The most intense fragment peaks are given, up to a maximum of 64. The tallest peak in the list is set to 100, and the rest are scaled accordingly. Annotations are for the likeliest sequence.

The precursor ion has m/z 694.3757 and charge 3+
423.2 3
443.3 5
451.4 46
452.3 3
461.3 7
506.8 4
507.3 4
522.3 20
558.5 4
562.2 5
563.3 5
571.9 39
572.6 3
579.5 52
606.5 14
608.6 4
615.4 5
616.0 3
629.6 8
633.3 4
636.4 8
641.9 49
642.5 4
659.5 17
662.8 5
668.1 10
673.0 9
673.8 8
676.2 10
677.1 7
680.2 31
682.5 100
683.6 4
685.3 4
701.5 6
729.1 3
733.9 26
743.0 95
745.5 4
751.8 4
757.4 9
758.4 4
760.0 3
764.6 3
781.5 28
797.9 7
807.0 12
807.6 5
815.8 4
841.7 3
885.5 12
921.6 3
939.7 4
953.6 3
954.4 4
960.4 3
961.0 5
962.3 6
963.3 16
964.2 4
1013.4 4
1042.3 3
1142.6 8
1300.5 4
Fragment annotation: 451.4 -> y1 +K[+304.2071]; 579.5 -> y2 +Q; 680.2 -> y3 +T; 781.5 -> y4 +T; 939.7 -> y6 +SA; 797.9 -> y12²⁺; 558.5 -> b3 +[+304.2071]-E[-18.0106]AA; 629.6 -> b4 +A; 757.4 -> b5 +Q; 885.5 -> b6 +Q; 1013.4 -> b7 +Q; 507.3 -> b7²⁺; 1142.6 -> b8 +E; 571.9 -> b8²⁺; 615.4 -> b9²⁺ +S; 701.5 -> b11²⁺ +AT; 921.6 -> y6-H2O; 606.5 -> b9-H2O²⁺; 641.9 -> b10-H2O²⁺; 743.0 -> b12-H2O²⁺; 807.0 -> b13-H2O²⁺; 452.3 -> y1 isotope; 758.4 -> b5 isotope
Putative peptide: [+304.2071]-E[-18.0106]AAAQQQESATTQK[+304.2071] (probable, 85%) or something else (outside chance, 15%)
Modified residues: a TMTpro tag on the N-terminus, dehydration on E1 and a TMTpro tag on K14
Molecular formula: C75[13C]14H147N21[15N]4O31
Monoisotopic mass: 2080.1046 Da
Error: +0.3 ppm
Explained intensity: 56%
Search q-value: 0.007

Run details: The sample derives from Mus musculus. Conditions of this sample: material: retina; mixed conditions: nine mouse strains at 4, 12 and 18 months, both sexes, plus pooled carrier channel. The proteins had been digested by trypsin. Acquisition details: instrument Orbitrap Eclipse, fragmentation CID. Fragments were measured at unit resolution, so match them within 0.5 m/z.